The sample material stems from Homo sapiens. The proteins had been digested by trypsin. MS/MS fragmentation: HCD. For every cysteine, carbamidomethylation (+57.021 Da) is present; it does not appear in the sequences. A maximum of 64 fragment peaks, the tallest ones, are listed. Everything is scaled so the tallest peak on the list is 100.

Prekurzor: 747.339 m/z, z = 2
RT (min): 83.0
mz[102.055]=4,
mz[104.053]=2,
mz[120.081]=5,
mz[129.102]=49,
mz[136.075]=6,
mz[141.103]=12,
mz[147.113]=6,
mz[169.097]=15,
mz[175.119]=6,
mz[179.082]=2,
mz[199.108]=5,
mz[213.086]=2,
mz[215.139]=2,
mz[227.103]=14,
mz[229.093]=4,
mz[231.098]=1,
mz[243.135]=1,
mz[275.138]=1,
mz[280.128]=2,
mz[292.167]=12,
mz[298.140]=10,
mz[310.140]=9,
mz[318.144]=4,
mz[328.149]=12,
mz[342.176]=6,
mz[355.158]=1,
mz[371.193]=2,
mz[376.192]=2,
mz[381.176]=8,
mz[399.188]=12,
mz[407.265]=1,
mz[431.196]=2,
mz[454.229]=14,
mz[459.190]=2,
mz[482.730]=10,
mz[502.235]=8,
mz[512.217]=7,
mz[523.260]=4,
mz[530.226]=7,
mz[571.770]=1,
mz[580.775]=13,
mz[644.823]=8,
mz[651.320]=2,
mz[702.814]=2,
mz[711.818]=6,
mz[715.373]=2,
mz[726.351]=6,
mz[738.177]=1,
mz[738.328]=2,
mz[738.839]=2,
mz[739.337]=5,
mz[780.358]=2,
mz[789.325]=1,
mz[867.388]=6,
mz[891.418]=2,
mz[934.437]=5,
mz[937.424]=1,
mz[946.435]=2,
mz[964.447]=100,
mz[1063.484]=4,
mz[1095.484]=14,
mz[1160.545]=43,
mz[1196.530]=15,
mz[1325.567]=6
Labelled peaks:
- y1+, 175.119
- y4+, 376.192
- y5+, 523.260
- y6+, 651.320
- y7+, 780.358
- y8+, 867.388
- y9+, 964.447
- y9++, 482.730
- y10+, 1095.484
- y11+, 1196.530
- y12+, 1325.567
- y13++, 711.818
- b2+, 169.097
- b3+, 298.140
- b4+, 399.188
- b5+, 530.226
- y9-H2O+, 946.435
- y13-H2O++, 702.814
- b3-H2O+, 280.128
- b4-H2O+, 381.176
- b5-H2O+, 512.217
- a2+, 141.103
- a4+, 371.193
- a5+, 502.235
- precursor-H2O++, 738.328
- int(PE-CO), 199.108
- int(ET-H2O), 213.086
- int(PE), 227.103
- int(ET), 231.098
- int(PET-H2O), 310.140
- int(PET), 328.149
- int(PETM), 459.190
- Imm-E, 102.055
- Imm-M, 104.053
- Imm-F, 120.081
Best candidate: APETMPSEQFGGSR (confidence 99%)
Theoretical neutral mass: 1492.6616 Da; Backbone bonds with an ion: 11 of 13; Taxon: Homo sapiens; Neutral mass: 1492.663 Da; Stretches of unproven order: G11-S13